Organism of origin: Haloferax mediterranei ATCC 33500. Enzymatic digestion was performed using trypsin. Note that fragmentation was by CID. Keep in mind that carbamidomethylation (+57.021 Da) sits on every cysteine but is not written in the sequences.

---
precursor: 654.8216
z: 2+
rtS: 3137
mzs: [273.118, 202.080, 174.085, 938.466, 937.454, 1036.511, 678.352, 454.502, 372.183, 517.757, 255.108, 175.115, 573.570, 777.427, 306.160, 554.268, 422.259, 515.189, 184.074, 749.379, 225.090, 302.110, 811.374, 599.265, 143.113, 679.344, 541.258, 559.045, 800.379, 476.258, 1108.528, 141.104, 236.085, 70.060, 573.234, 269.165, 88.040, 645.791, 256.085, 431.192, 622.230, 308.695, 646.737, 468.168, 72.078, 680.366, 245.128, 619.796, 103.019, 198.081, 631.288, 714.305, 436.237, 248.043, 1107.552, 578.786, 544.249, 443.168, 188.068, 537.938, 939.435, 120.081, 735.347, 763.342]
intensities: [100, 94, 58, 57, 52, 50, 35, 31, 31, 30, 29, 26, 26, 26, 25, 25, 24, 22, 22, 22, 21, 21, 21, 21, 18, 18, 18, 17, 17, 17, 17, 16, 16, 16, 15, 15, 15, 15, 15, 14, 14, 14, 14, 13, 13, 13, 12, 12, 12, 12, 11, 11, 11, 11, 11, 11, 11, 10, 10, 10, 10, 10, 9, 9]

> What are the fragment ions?
immonium V 72.078, a2 174.085, y1 175.115, b2-H2O 184.074, b2 202.080, a3 245.128, b3-H2O 255.108, b3-NH3 256.085, b3 273.118, y2 306.160, b4 372.183, y4 476.258, b5-NH3 515.189, b6 631.288, y6 678.352, b7-H2O 714.305, y7 777.427, y8 937.454, y9 1036.511, y10 1107.552

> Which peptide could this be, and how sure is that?
NSAVCVTTGLMR (99%)

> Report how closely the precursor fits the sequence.
Referenced to the computed m/z of 654.8236, the error is -3.0 ppm.

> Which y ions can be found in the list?
y1, y2, y4, y6, y7, y8, y9 and y10.